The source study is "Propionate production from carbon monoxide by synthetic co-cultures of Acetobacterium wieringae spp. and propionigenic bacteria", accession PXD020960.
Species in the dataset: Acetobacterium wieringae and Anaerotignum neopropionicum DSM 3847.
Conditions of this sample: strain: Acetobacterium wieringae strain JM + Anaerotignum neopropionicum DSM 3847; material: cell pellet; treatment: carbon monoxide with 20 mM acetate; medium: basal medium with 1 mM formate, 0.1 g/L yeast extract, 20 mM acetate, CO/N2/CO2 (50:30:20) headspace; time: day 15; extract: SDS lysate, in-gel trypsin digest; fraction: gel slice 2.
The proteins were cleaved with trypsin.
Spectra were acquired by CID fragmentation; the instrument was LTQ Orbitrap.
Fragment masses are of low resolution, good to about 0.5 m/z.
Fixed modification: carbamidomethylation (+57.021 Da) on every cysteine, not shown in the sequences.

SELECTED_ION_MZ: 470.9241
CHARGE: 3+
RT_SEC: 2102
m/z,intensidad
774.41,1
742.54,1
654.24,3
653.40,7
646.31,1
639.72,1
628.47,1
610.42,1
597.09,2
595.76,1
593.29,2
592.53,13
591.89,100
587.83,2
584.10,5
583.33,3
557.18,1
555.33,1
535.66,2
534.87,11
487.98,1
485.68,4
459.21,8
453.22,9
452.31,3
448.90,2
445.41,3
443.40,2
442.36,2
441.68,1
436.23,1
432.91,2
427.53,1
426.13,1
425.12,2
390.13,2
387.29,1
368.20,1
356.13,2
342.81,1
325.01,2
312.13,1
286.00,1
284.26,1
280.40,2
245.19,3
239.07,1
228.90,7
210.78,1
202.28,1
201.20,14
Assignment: DLNVDLLSVSAHK, 99%
Calculated mass: 1409.7514 Da | Precursor mass error: -0.7 ppm | Share of listed intensity explained: 56% | Cleavages seen: 3 of 12 | Organism: Acetobacterium wieringae | Precursor neutral mass: 1409.750 Da | Order taken from the database: V4-K13
Matched peaks: a2+ at 201.20, y12+++ at 432.91, y10++ at 534.87, y11++ at 591.89, b6-NH3+ at 653.40, b6-NH3+ iso1 at 654.24